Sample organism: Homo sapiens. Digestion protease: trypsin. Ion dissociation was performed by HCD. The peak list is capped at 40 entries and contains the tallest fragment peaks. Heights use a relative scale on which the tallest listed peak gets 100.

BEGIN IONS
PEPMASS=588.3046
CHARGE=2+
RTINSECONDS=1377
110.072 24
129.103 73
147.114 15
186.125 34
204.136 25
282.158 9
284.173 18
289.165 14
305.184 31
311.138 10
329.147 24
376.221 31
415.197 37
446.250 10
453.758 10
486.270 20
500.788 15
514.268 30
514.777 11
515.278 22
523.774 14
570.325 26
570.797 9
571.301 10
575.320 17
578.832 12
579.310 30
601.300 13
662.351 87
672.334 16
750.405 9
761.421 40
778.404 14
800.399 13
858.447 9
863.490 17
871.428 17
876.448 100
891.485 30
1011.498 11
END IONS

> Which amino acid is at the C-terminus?
Lysine, i.e. K.

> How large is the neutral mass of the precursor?
The m/z less the proton mass (1.00728), all multiplied by 2, is 1174.595 Da.

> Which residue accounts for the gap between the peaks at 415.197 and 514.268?
The gap equals 99.071 and corresponds to valine (V), which has a residue mass of 99.068.

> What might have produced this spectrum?
GGGKDVSAQATGK
Probability correct: 99%

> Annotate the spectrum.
{"y1-H2O": 129.103, "y1": 147.114, "y2-H2O": 186.125, "y2": 204.136, "b4-H2O": 282.158, "y3": 305.184, "y4": 376.221, "b5": 415.197, "y5-H2O": 486.270, "b6": 514.268, "y6": 575.320, "precursor-H2O^2": 579.310, "b7": 601.300, "y7": 662.351, "b8": 672.334, "y8": 761.421, "b9": 800.399, "y9-H2O": 858.447, "b10": 871.428, "y9": 876.448, "b12-H2O": 1011.498}

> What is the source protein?
Alanine--tRNA ligase, cytoplasmic (AARS1, P49588), residues 931 to 943.

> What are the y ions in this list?
y1, y2, y3, y4, y6, y7, y8 and y9.

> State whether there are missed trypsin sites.
Missed sites: 1, after K4.

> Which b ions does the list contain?
b5, b6, b7, b8, b9 and b10.